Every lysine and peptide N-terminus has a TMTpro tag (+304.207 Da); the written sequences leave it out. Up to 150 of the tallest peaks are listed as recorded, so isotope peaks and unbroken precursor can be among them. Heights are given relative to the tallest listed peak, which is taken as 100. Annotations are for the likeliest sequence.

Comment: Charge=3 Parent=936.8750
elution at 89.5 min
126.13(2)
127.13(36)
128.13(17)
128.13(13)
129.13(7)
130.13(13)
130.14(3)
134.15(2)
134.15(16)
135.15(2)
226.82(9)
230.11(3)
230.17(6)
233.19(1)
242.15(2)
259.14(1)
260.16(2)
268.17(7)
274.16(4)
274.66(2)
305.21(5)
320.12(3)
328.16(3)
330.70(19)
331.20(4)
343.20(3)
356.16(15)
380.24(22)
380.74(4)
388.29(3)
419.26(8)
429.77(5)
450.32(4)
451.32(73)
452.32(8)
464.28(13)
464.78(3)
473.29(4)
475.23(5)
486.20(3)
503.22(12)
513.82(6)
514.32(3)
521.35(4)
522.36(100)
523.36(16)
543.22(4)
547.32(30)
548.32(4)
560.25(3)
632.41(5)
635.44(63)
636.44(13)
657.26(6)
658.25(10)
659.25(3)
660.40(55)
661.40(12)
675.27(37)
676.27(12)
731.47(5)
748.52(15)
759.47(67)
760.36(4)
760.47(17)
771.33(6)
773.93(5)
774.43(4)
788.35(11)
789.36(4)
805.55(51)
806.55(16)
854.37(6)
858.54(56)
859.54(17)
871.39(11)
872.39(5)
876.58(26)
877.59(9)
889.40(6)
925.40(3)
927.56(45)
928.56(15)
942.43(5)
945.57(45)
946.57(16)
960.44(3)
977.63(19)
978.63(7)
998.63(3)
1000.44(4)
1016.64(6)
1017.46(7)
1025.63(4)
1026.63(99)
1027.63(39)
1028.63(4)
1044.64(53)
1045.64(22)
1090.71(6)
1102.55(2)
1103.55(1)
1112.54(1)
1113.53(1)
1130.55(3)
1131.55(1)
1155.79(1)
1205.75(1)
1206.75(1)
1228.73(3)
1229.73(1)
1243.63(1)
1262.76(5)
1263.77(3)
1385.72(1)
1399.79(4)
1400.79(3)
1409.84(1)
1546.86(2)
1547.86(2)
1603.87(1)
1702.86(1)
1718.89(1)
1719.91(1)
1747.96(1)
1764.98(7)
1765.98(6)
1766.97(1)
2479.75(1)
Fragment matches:
- y2, 522.36
- b7-H2O, 1026.63
- y1, 451.32
- b4, 759.47
- y3, 635.44
- b5, 858.54
- b3, 660.40
- b7, 1044.64
- y5, 805.55
- b6-H2O, 927.56
- b6, 945.57
- b7-H2O iso1, 1027.63
- tag reporter, 127.13
- b2, 547.32
- y6, 876.58
- b7 iso1, 1045.64
- y7, 977.63
- b5 iso1, 859.54
- b4 iso1, 760.47
- tag reporter, 128.13
- y2 iso1, 523.36
- tag reporter, 134.15
- y5 iso1, 806.55
- b6 iso1, 946.57
- b6-H2O iso1, 928.56
- y4, 748.52
- int. PSGN, 356.16
- y3 iso1, 636.44
- tag reporter, 130.13
- tag reporter, 128.13
- int. PSGNF, 503.22
- b3 iso1, 661.40
- y6 iso1, 877.59
- b1, 419.26
- y1 iso1, 452.32
- tag reporter, 129.13
- y7 iso1, 978.63
- y15, 1764.98
- y8, 1090.71
- y15 iso1, 1765.98
- a7, 1016.64
- a4, 731.47
- cleaved tag, 305.21
- a3, 632.41
- y10, 1262.76
- b7-H2O iso2, 1028.63
- b11, 1399.79
- b2 iso1, 548.32
- int. PSGNFG, 560.25
- y10 iso1, 1263.77
- int. FGD, 320.12
- int. LTAG, 343.20
- b11 iso1, 1400.79
- int. TAG, 230.11
- b9, 1228.73
- tag reporter, 130.14
- tag reporter, 126.13
- tag reporter, 135.15
- int. QL, 242.15
- tag reporter, 134.15
- b12, 1546.86
- b12 iso1, 1547.86
- y11, 1409.84
- b14, 1718.89
- y15-NH3, 1747.96
- b9 iso1, 1229.73
- b13, 1603.87
- y9 iso1, 1206.75
- y9, 1205.75
- y15 iso2, 1766.97
Matches: {"NQLVVSVPSGNFGDLTAGLLAK": "99%"}
Modified residues: only the fixed ones
Elemental formula: C114[13C]14H212N28[15N]4O37
Matched intensity: 80%
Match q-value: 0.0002
Measured neutral mass: 2807.603 Da
Order not shown by the fragments: P8-S9, G10-N11

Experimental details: The digest was prepared with trypsin. Run on Orbitrap Fusion Lumos.